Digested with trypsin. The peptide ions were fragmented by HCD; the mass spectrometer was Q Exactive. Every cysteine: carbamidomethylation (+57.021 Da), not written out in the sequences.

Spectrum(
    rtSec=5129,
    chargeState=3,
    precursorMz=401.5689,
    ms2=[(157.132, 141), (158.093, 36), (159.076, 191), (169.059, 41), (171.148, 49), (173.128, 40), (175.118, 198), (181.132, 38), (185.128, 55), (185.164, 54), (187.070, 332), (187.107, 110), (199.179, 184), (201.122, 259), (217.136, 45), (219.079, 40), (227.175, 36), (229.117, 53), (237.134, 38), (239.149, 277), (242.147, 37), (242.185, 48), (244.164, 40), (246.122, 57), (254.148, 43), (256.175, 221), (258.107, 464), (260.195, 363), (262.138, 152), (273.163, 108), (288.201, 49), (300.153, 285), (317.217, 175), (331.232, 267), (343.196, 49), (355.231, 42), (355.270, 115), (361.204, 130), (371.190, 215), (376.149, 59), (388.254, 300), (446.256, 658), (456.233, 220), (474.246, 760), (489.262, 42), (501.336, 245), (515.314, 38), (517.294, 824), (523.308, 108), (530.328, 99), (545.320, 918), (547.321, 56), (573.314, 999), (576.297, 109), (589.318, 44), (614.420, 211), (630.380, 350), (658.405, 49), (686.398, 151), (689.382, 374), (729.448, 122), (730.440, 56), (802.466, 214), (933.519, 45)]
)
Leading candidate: VRMSVLADALK
P(correct): 99%
PTMs: none
Calculated mass: 1201.6853 Da
Precursor mass error: -0.3 ppm
Share of listed intensity explained: 66%
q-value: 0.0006
Observed mass: 1201.685 Da
Order not fixed by the main ion series: V1-R2, M3-S4, L10-K11
Matched peaks: 573.31 b5, 545.32 a5, 517.29 y5, 474.25 b4, 446.26 y4, 258.11 int ADA, 260.20 y2, 630.38 y6, 187.07 int AD, 300.15 int LAD, 239.15 b2-NH3, 331.23 y3, 256.18 b2, 456.23 b4-H2O, 371.19 int LADA, 159.08 int AD-CO, 686.40 b6, 157.13 int LA-CO, 729.45 y7, 187.11 int SV, 185.13 int LA, 658.41 a6, 242.19 y2-H2O, 219.08 int MS